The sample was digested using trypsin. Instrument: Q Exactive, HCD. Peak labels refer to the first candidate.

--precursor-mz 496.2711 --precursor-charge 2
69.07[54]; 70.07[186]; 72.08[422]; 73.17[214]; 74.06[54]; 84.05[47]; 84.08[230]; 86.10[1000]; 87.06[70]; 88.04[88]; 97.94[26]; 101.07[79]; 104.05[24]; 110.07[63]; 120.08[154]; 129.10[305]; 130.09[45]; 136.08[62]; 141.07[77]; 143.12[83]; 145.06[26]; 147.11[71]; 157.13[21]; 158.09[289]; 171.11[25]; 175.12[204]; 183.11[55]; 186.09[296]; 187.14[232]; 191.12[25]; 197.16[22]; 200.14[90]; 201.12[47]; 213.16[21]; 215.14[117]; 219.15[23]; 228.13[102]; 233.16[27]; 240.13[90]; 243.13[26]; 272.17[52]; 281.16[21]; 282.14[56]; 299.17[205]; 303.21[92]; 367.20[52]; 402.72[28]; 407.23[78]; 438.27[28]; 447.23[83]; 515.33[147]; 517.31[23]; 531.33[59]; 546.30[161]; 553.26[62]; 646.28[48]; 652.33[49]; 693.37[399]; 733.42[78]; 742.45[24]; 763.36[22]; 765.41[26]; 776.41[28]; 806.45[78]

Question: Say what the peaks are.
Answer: 175.12 y1, 447.23 y4, 546.30 y5, 693.37 y6, 806.45 y7, 186.09 b2, 299.17 b3, 281.16 b3-H2O, 282.14 b3-NH3, 87.06 a1, 158.09 a2, 72.08 Imm-V, 86.10 Imm-L/I, 120.08 Imm-F

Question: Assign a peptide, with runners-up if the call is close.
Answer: NAIFVNASR [99%]

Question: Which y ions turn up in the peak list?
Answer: y1, y4, y5, y6 and y7.

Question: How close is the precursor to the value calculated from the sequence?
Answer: Calculation gives m/z 496.2696, hence an error of +3.0 ppm.

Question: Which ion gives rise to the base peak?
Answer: The ion Imm-L/I gives the peak at m/z 86.10; it corresponds to the immonium ion of leucine or isoleucine.

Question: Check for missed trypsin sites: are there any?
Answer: No, none.